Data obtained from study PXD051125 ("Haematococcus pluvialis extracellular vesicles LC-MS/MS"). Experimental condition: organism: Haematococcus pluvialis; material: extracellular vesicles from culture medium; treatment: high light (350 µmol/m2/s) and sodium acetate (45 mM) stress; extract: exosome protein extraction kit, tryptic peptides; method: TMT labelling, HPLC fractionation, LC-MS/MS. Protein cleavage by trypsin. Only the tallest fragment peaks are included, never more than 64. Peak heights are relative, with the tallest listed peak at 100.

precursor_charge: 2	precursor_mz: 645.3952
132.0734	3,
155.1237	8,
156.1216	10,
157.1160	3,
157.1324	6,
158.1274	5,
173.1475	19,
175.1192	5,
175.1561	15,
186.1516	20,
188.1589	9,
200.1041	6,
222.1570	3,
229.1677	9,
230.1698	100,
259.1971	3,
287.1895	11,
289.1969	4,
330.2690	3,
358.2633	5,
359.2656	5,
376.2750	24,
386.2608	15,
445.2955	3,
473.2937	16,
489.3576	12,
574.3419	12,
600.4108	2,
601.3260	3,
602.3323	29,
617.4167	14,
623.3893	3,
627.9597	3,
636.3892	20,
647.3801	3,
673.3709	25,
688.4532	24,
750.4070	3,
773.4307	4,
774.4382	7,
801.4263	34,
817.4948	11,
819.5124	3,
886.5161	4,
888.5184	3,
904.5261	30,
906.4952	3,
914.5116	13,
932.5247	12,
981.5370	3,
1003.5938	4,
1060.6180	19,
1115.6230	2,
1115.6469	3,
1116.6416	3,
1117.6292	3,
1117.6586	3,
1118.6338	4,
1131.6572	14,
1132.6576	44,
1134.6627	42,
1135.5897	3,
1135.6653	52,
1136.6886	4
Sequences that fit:
* (tmt)-GVSEAQLK(tmt) (confident, 99%)
Error: +0.2 ppm
Share of listed intensity explained: 52%
Cleavages seen: 7 of 7
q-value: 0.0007
From protein: MPPA2 protein (HaLaN_01507, A0A699YG22)
Observed mass: 1288.776 Da
Order taken from the database: none
Fragment annotation: tag ion = 230.17; b6 = 801.43; y6 = 904.53; b4 = 602.33; b5 = 673.37; y4 = 688.45; y1 = 376.28; p-H2O++ = 636.39; b3 = 473.29; b2 = 386.26; y3 = 617.42; b7 = 914.51; y2 = 489.36; a4 = 574.34; y5 = 817.49; b1 = 287.19; a2 = 358.26; a6 = 773.43; y6-H2O = 886.52; y7 = 1003.59; a1 = 259.20; a3 = 445.30